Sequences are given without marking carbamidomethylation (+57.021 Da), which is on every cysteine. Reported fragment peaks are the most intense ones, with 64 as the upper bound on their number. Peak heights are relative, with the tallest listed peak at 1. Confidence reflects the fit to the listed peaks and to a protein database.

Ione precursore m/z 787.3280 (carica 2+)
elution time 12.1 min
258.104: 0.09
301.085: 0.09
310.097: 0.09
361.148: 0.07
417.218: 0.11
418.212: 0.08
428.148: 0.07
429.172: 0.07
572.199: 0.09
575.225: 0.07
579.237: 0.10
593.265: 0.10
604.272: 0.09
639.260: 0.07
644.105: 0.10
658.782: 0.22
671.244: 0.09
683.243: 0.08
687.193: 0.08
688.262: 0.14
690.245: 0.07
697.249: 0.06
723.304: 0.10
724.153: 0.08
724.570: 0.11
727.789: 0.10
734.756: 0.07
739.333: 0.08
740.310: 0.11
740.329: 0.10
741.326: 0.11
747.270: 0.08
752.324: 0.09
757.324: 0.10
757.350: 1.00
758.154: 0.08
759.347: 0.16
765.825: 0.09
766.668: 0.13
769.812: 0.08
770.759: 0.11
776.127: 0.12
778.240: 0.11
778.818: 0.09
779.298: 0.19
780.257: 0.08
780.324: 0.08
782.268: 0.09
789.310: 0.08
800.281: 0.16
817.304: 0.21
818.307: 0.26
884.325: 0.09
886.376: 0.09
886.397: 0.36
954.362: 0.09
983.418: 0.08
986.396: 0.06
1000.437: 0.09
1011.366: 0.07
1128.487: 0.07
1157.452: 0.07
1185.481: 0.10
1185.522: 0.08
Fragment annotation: 258.104 b3+, 417.218 y4+, 429.172 internal GQNE, 593.265 y11++, 658.782 y12++, 671.244 b7-NH3+, 688.262 b7+, 723.304 y13++, 739.333 y7-H2O+, 740.329 y7-NH3+, 757.350 y7+, 778.818 precursor-NH3++, 789.310 a8+, 800.281 b8-NH3+, 817.304 b8+, 886.397 y8+, 983.418 y9-NH3+, 1000.437 y9+, 1011.366 b10-H2O+, 1128.487 y10+, 1157.452 b11+, 1185.522 y11+
Assignment: AGEMGQNEPDQGGQR
Certainty: almost certain
Molecular formula: C60H96N22O26S
Theoretical neutral mass: 1572.6587 Da
Share of listed intensity explained: 46%
Precursor neutral mass: 1572.641 Da
Termini: one end was not made by the enzyme

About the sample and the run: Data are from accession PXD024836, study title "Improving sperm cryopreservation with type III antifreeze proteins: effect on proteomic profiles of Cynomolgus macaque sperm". The proteins had been digested by trypsin. Acquisition was done on timsTOF Pro.